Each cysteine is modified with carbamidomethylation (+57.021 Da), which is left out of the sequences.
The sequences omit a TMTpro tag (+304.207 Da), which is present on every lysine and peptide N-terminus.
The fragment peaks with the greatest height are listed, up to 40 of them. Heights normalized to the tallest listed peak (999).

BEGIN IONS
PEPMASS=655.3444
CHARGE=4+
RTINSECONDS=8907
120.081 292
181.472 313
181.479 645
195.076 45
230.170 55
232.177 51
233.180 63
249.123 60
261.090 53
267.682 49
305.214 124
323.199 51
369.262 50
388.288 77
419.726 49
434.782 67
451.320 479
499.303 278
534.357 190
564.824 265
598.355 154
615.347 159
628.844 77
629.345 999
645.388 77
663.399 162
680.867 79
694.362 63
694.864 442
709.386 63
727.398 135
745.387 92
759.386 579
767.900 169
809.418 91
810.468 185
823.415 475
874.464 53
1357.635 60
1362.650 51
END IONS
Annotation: 629.345 b5++, 759.386 b7++, 451.320 y1, 823.415 b8++, 694.864 b6++, 120.081 immonium F, 499.303 b3++, 564.824 b4++, 534.357 y2-CH4SO, 810.468 y4-CH4SO, 663.399 y3-CH4SO, 598.355 y2, 727.398 y3, 305.214 cleaved tag, 434.782 b2++, 709.386 y3-H2O, 261.090 internal ME, 874.464 y4, 369.262 b1++
Putative IDs: {"KMEMEMEQVFEM[Oxidation]K": "99%"}
Calculated monoisotopic mass: 2617.3446 Da
Share of listed intensity explained: 68%
Backbone bonds with an ion: 12 of 12
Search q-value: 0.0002

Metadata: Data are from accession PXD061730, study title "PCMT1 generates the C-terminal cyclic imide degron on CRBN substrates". The study's record names Homo sapiens and Mus musculus. Experimental condition: run type: fraction series; material: hippocampus; tmt channels: wild type and Crbn knockout mice (4 each); fraction: 10. Cleavage enzyme: trypsin. Spectra were acquired by HCD fragmentation; the instrument was Orbitrap Eclipse.